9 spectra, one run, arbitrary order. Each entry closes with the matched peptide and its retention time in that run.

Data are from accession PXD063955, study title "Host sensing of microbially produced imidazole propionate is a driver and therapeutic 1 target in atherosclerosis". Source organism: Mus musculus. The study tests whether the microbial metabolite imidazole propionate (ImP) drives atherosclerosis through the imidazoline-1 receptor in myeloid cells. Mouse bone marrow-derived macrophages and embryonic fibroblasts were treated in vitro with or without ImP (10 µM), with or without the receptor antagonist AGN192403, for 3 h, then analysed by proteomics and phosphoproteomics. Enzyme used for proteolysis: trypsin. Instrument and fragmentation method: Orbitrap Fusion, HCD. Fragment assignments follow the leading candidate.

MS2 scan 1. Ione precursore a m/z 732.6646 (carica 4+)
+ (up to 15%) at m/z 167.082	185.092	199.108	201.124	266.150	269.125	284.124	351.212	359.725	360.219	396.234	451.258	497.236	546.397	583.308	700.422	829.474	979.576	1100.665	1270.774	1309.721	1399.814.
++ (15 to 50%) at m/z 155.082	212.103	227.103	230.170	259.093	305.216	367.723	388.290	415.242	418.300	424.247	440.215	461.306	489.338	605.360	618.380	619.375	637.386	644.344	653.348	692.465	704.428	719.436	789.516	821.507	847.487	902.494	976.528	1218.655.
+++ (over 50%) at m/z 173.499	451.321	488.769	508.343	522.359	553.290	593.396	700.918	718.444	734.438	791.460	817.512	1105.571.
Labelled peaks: 269.125 [int. GPN] | 284.124 [int. EGP] | 305.216 [whole tag] | 351.212 [b4-NH3 2+] | 359.725 [b4 2+] | 367.723 [y4 2+] | 396.234 [y5 2+] | 440.215 [int. PNID] | 451.258 [y6-H2O 2+] | 451.321 [y1] | 508.343 [y2] | 546.397 [b2] | 583.308 [int. PSVGLE] | 605.360 [int. K(tmtpro)GD] | 619.375 [y3-H2O] | 637.386 [y3] | 704.428 [int. K(tmtpro)GDV] | 718.444 [b4] | 734.438 [y4] | 789.516 [a5] | 791.460 [y5] | 817.512 [b5] | 902.494 [y6-NH3] | 1100.665 [b8] | 1270.774 [b10] | 1399.814 [b11]
Peptide: IK(tmtpro)GDVPSVGLEGPNIDLQGPEGK(tmtpro)
Probability: 99%
RT (min): 195.4

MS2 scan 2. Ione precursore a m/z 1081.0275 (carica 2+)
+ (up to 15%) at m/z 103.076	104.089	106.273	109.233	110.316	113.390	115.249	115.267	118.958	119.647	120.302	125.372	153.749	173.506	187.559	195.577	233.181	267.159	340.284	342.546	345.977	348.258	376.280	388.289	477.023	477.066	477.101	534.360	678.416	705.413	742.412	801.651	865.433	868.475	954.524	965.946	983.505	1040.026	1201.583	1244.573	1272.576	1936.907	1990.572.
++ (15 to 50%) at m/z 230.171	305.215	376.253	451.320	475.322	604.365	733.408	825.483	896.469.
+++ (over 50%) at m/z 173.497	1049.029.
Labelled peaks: 305.215 [whole tag] | 348.258 [a1] | 376.253 [b1] | 451.320 [y1] | 475.322 [b2] | 534.360 [y2-CH4SO] | 604.365 [b3] | 678.416 [y4-CH4SO] | 705.413 [a4] | 733.408 [b4] | 742.412 [y4] | 825.483 [y5-CH4SO] | 868.475 [a5] | 896.469 [b5] | 954.524 [y6-CH4SO] | 983.505 [b6] | 1049.029 [precursor-CH4SO 2+] | 1201.583 [y8-CH4SO] | 1272.576 [b8]
Peptide: (tmtpro)-AVEEYSC(cam)EFGSM(ox)K(tmtpro)
Probability: 99%
RT (min): 137.9

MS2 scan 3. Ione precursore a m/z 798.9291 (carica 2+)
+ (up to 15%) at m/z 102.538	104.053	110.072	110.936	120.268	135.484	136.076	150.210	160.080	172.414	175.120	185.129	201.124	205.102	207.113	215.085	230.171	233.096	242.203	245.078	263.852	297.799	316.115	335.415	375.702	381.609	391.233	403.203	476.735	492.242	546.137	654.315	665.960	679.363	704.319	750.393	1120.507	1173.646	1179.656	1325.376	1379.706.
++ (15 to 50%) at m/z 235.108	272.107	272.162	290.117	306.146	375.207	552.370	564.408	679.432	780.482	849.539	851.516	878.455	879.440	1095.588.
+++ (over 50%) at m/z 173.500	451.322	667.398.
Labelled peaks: 104.053 [imm(M)] | 205.102 [a2] | 215.085 [b2-H2O] | 233.096 [b2] | 272.107 [b3-H2O] | 272.162 [int. TGL] | 290.117 [b3] | 316.115 [int. DEA] | 375.207 [a4] | 403.203 [b4] | 451.322 [y1] | 552.370 [y2] | 667.398 [y3] | 780.482 [y4] | 851.516 [y5] | 1095.588 [y7]
Peptide: MTGLVDEAIDTK(tmtpro)
Probability: 99%
RT (min): 144.3

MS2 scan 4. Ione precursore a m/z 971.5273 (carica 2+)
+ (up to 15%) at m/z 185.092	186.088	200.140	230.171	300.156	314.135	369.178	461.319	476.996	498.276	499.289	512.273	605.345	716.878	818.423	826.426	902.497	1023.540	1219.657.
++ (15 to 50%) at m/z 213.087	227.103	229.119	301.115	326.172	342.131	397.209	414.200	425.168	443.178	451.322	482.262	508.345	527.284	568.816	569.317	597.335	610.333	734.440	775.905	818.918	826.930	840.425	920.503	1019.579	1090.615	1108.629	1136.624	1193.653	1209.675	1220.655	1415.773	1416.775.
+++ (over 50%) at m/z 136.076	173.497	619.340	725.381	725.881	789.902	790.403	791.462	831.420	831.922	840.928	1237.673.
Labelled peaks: 229.119 [b2] | 300.156 [b3] | 414.200 [b4] | 451.322 [y1] | 499.289 [a5] | 508.345 [y2] | 527.284 [b5] | 734.440 [y4] | 791.462 [y5] | 902.497 [y6-H2O] | 920.503 [y6] | 1019.579 [y7] | 1090.615 [y8] | 1415.773 [y11] | 1416.775 [y11 isotope]
Peptide: LDANIPEVAVEGPEGK(tmtpro)
Probability: 99%
RT (min): 165.3

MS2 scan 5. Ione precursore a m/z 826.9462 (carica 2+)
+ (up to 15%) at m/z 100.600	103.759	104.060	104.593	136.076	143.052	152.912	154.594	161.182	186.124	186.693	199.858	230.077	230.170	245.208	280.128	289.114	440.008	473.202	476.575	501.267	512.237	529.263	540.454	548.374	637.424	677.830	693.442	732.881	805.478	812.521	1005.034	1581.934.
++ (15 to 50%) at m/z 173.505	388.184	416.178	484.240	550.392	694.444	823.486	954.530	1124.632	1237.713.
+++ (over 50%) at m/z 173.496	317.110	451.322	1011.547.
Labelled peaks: 230.077 [int. DN] | 289.114 [a3] | 317.110 [b3] | 388.184 [a4] | 416.178 [b4] | 451.322 [y1] | 501.267 [a5] | 512.237 [b5-NH3] | 529.263 [b5] | 550.392 [y2] | 637.424 [y3] | 694.444 [y4] | 805.478 [y5-H2O] | 823.486 [y5] | 954.530 [y6] | 1011.547 [y7] | 1124.632 [y8] | 1237.713 [y9]
Peptide: SDNVLLGMEGSVK(tmtpro)
Probability: 99%
RT (min): 163.0

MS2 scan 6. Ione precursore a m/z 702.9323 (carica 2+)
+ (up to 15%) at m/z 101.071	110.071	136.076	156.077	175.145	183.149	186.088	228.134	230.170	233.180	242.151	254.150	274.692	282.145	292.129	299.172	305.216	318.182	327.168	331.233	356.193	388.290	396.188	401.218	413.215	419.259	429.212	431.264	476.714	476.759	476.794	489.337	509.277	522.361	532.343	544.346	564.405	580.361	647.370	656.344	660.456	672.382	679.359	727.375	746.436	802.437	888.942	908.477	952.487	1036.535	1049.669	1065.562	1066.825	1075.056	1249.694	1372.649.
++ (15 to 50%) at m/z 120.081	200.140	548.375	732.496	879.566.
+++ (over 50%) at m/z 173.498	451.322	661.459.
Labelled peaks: 101.071 [imm(Q)] | 120.081 [imm(F)] | 186.088 [int. QG] | 200.140 [a2] | 228.134 [b2] | 242.151 [int. IQ] | 299.172 [int. IQG] | 305.216 [whole tag] | 318.182 [int. GLF] | 356.193 [b3] | 396.188 [b4-NH3] | 413.215 [b4] | 451.322 [y1] | 509.277 [b5-NH3] | 564.405 [y2] | 656.344 [b6-NH3] | 661.459 [y3] | 727.375 [b7-NH3] | 732.496 [y4] | 879.566 [y5] | 1049.669 [y7]
Peptide: NIQGLFAPLK(tmtpro)
Probability: 99%
RT (min): 210.0

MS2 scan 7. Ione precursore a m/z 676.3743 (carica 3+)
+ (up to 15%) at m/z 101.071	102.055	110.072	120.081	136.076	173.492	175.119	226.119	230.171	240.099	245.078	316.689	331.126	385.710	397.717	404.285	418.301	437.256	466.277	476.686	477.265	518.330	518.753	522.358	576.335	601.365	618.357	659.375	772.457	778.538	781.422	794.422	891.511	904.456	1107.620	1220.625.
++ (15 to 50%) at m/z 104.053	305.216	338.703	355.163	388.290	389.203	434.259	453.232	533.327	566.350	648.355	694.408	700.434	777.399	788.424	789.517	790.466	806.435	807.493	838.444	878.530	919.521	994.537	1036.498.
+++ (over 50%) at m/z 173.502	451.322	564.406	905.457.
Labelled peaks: 101.071 [imm(Q)] | 102.055 [imm(E)] | 104.053 [imm(M)] | 245.078 [int. DE] | 305.216 [whole tag] | 434.259 [b1] | 451.322 [y1] | 533.327 [b2] | 566.350 [y2] | 648.355 [b3] | 694.408 [y3] | 777.399 [b4] | 788.424 [y11-H2O 2+] | 790.466 [y4-NH3] | 807.493 [y4] | 878.530 [y5] | 905.457 [b5] | 1036.498 [b6] | 1220.625 [b8]
Peptide: (tmtpro)-EVDEQMLAIQN(deam)K(tmtpro)
Probability: 99%
RT (min): 173.5

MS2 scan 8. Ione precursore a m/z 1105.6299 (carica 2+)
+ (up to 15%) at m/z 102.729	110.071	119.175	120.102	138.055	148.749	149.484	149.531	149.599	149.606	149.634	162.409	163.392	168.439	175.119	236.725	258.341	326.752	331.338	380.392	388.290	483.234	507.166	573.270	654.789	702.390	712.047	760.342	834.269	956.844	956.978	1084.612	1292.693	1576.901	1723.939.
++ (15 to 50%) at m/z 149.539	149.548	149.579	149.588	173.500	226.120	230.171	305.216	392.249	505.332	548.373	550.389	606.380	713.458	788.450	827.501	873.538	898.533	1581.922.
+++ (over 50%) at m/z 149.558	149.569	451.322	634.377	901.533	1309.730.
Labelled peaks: 226.120 [int. PQ] | 305.216 [whole tag] | 392.249 [b1] | 451.322 [y1] | 483.234 [int. PQWA] | 505.332 [b2] | 550.389 [y2] | 606.380 [a3] | 634.377 [b3] | 713.458 [y3] | 760.342 [int. PQWANY] | 788.450 [b5] | 827.501 [y4] | 873.538 [a6] | 898.533 [y5] | 901.533 [b6] | 1084.612 [y6] | 1292.693 [y8-NH3] | 1309.730 [y8] | 1576.901 [y11]
Peptide: (tmtpro)-SLEPGIPQWANYVK(tmtpro)
Probability: 99%
RT (min): 264.2

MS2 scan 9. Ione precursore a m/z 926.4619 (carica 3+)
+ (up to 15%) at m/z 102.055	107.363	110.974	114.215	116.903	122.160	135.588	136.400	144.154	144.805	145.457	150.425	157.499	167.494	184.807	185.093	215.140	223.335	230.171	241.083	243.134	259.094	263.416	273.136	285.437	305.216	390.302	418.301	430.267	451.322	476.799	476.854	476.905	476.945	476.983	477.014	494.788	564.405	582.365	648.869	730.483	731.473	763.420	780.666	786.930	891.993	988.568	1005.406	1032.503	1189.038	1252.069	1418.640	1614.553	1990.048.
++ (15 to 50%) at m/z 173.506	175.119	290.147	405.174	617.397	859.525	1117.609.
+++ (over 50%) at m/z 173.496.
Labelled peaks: 102.055 [imm(E)] | 175.119 [y1] | 290.147 [y2] | 305.216 [whole tag] | 390.302 [a1] | 405.174 [y3] | 418.301 [b1] | 617.397 [b3] | 730.483 [b4] | 859.525 [b5] | 988.568 [b6] | 1032.503 [y9] | 1117.609 [b7] | 1418.640 [y12]
Peptide: (tmtpro)-IAQLEEELEEEQGNTELIN(deam)DR
Probability: 98%
RT (min): 288.7